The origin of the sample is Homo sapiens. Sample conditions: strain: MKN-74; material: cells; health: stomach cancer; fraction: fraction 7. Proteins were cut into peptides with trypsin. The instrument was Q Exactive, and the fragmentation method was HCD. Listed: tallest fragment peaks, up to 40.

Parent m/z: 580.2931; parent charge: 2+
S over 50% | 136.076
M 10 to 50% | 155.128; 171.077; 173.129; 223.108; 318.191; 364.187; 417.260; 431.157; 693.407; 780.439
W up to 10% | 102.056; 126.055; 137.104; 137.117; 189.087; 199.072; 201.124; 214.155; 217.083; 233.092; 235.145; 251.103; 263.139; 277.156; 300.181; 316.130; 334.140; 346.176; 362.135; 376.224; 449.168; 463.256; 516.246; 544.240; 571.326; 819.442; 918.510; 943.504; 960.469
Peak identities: 155.128 [y(1)], 318.191 [y(2)], 417.260 [y(3)], 693.407 [y(5)], 780.439 [y(6)], 943.504 [y(7)], 217.083 [b(2)], 137.117 [y(1)-H2O], 300.181 [y(2)-H2O], 199.072 [b(2)-H2O], 362.135 [b(3)-H2O], 449.168 [b(4)-H2O], 102.056 [a(1)], 189.087 [a(2)], 173.129 [int. SI-CO], 201.124 [int. SI], 223.108 [int. SY-CO], 233.092 [int. SY-H2O], 235.145 [int. YV-CO], 251.103 [int. SY], 263.139 [int. YV], 277.156 [int. IY], 346.176 [int. YSI-H2O], 364.187 [int. YSI], 376.224 [int. IYV], 463.256 [int. SIYV], 136.076 [immonium Y]
Peptide: ESYSIYVYK[+8.0142]
Probability correct: 99%
Could also be: none close
Chemical formula: C49[13C]6H78N8[15N]2O17; Error: +2.4 ppm; Cleavages seen: 6 of 8; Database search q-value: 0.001; Observed mass: 1158.572 Da; Residues the ladder does not order: E1-S2, I5-Y6